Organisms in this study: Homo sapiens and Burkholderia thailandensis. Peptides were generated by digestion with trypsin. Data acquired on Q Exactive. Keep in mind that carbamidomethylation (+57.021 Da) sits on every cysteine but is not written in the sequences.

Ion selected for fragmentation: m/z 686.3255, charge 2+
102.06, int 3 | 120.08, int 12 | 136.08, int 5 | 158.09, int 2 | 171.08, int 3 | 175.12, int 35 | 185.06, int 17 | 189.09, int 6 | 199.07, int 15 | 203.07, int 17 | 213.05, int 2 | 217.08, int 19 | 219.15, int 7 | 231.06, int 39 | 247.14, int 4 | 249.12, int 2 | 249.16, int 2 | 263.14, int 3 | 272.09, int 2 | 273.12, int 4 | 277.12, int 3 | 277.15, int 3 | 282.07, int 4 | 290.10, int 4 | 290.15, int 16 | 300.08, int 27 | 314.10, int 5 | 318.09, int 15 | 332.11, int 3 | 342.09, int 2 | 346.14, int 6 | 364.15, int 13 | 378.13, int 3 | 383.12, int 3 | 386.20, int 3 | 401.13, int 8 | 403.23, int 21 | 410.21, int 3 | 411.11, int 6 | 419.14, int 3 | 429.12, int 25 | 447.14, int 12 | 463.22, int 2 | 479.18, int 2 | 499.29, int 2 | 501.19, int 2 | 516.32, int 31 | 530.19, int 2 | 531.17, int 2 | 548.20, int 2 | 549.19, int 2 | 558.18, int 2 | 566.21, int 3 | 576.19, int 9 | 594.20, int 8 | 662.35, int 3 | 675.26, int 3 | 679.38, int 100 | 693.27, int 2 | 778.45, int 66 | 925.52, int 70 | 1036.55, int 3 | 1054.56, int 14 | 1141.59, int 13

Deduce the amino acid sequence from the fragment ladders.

Precursor neutral mass is 1370.636 Da (m/z 686.3255, charge state 2+).

The y ladder begins at 19.018 (water plus a proton) and is read from the C-terminus:
y1 175.12: +156.10 = R
y2 290.15: +115.03 = D
y3 403.23: +113.08 = L/I
y4 516.32: +113.09 = L/I
y5 679.38: +163.06 = Y
y6 778.45: +99.07 = V
y7 925.52: +147.07 = F
y8 1054.56: +129.04 = E
y9 1141.59: +87.03 = S
From the last y ion up to MH+: 230.05 = perhaps D + D

Here is the b series, read from the N-terminus and starting from a proton (1.007):
b2 231.06: +230.05 = perhaps D + D
b3 318.09: +87.03 = S
b4 447.14: +129.05 = E
b5 594.20: +147.06 = F
b6 693.27: +99.07 = V

Together the steps give (230.05 Da)SEFVYLLDR, with each open stretch written as its mass. L stands for leucine or isoleucine, which have the same mass.

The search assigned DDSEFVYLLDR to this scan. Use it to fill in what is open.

230.05: DD, 230.054 by calculation
The whole peptide comes to 1370.635 Da, against 1370.636 measured.

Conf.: 99%
Marked peaks:
ion	m/z
y1 +R	175.12
y2 +D	290.15
y3 +L	403.23
y4 +L	516.32
y5 +Y	679.38
y6 +V	778.45
y7 +F	925.52
y8 +E	1054.56
y9 +S	1141.59
b2 +DD	231.06
b3 +S	318.09
b4 +E	447.14
b5 +F	594.20
b6 +V	693.27
y1-NH3	158.09
y2-NH3	273.12
y3-NH3	386.20
y4-NH3	499.29
y5-NH3	662.35
y8-H2O	1036.55
b2-H2O	213.05
b3-H2O	300.08
b4-H2O	429.12
b5-H2O	576.19
b6-H2O	675.26
a2	203.07
a3	290.10
a4	419.14
a5	566.21
int SE-CO	189.09
int SE-H2O	199.07
int SE	217.08
int FV-CO	219.15
int FV	247.14
int VY	263.14
int DSE-H2O	314.10
int DSE	332.11
int SEF-H2O	346.14
int SEF	364.15
int FVY	410.21
int SEFV	463.22
int DSEF	479.18
imm(E)	102.06
imm(F)	120.08
imm(Y)	136.08